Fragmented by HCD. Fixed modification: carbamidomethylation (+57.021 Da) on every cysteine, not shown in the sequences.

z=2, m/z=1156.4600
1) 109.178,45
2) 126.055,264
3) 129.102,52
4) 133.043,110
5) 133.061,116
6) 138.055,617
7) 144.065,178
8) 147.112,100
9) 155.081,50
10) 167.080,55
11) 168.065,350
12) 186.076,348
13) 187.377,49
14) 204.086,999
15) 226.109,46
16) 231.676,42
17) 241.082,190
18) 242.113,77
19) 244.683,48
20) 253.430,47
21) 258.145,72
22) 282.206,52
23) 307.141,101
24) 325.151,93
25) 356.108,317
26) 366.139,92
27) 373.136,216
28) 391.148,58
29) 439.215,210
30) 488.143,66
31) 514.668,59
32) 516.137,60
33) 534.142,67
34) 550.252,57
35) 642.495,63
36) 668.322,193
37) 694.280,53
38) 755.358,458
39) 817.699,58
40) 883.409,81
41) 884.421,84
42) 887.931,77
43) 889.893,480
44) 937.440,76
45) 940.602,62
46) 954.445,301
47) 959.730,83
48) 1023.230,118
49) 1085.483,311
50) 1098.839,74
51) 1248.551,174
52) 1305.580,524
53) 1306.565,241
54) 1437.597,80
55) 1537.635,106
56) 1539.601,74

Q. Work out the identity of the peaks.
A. 147.112 (y1 +K) | 439.215 (y3 +YE) | 668.322 (y5 +TQ) | 755.358 (y6 +S) | 883.409 (y7 +Q) | 954.445 (y8 +A) | 1085.483 (y9 +M) | 1248.551 (y10 +Y) | 1305.580 (y11 +G) | 889.893 (y16++) | 534.142 (b4) | 129.102 (y1-H2O) | 258.145 (y2-H2O) | 550.252 (y4-NH3) | 937.440 (y8-NH3) | 241.082 (b2-H2O) | 356.108 (b3-H2O) | 516.137 (b4-H2O) | 155.081 (int PG) | 242.113 (int PGS) | 133.043 (Imm-C(cam))

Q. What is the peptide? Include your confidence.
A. EEDCPGSTMGYMAQSTQYEK - very high, 99%

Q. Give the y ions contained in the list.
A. y1, y3, y5, y6, y7, y8, y9, y10, y11 and y16.

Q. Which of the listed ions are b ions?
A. b4.

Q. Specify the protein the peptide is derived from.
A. A-kinase anchor protein 4 (AKAP4, Q5JQC9), residues 567 to 586.

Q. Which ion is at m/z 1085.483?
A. For m/z 1085.483, the assignment is y9: the last 9 residues (MAQSTQYEK), charge 1+.